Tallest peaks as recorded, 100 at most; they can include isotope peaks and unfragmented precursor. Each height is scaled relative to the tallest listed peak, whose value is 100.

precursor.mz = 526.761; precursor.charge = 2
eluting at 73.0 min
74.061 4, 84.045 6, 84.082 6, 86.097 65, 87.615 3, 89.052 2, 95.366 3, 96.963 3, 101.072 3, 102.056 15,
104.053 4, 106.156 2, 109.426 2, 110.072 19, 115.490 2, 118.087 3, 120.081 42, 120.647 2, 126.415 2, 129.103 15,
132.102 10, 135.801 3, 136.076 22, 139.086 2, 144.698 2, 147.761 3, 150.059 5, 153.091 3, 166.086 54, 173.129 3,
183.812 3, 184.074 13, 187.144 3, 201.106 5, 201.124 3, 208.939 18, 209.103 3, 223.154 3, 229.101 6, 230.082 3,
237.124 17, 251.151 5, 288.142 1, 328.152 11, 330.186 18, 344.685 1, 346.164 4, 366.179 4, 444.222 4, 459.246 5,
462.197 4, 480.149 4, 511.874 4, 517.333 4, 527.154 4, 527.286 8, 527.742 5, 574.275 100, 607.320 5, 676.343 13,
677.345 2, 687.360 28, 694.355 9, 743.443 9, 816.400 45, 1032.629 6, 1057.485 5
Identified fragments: 84.045 = E-18 immonium, 86.097 = L/I immonium, 102.056 = E immonium, 110.072 = H immonium, 120.081 = F immonium, 166.086 = y1, 209.103 = b2, 223.154 = HL-28 internal, 237.124 = y2, 251.151 = HL internal, 328.152 = b3-18, 346.164 = b3, 366.179 = HLD internal, 444.222 = b8^2+, 459.246 = b4, 574.275 = b5, 687.360 = b6, 816.400 = b7
Top hit: HAHLDIEAF [0.99]
Modifications: none | Formula: C48H69N13O14 | Monoisotopic mass: 1051.5087 Da | Matched intensity: 62% | Bonds covered: 7 of 8 | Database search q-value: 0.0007 | Protein match: Argininosuccinate synthase (ASS1, P00966) | Protein positions: 292-300 | Taxon: Homo sapiens | Measured neutral mass: 1051.507 Da | Stretches of unproven order: H1-A2

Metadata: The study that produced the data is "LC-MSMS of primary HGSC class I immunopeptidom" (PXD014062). Sample organism: Homo sapiens. Peptides analyzed as is, no protease digest. MS used: Q Exactive HF.